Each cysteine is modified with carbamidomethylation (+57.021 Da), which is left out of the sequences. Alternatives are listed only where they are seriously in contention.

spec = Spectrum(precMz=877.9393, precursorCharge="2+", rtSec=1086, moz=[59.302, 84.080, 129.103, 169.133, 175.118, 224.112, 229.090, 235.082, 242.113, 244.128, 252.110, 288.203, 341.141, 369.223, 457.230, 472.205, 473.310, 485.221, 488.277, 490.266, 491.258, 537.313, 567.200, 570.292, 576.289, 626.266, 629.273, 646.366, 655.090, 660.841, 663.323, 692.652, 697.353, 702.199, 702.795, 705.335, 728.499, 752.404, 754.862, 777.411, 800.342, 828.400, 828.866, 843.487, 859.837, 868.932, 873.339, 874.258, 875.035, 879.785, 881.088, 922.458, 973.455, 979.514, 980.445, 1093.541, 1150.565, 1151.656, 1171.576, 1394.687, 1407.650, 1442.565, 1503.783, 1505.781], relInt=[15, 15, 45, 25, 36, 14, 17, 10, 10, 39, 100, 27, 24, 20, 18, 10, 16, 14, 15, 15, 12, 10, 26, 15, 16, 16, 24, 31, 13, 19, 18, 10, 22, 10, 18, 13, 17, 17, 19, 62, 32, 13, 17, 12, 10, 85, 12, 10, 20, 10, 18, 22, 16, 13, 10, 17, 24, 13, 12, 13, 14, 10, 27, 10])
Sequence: NHPLNSIGPSSVETFR (confidence 0.90)
Modified residues: none
Formula: C76H119N23O25
Explained intensity: 28%
Bond coverage: 5 of 15
Protein: DnaJ heat shock protein family (Hsp40) member B13 (DNAJB13, A0A9L0RWH8)
Organism: Equus caballus
Precursor neutral mass: 1753.864 Da
Annotated peaks: {"175.118": "y1", "922.458": "y8", "1503.783": "y14", "752.404": "y14^2", "252.110": "b2", "576.289": "b5", "663.323": "b6", "235.082": "b2-NH3", "457.230": "b9-NH3^2", "224.112": "a2", "868.932": "parent-H2O^2", "242.113": "internal-GPS"}

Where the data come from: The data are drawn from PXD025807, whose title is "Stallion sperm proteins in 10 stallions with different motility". The origin of the sample is Equus caballus. The digestion used trypsin. Fragment ions were generated by CID.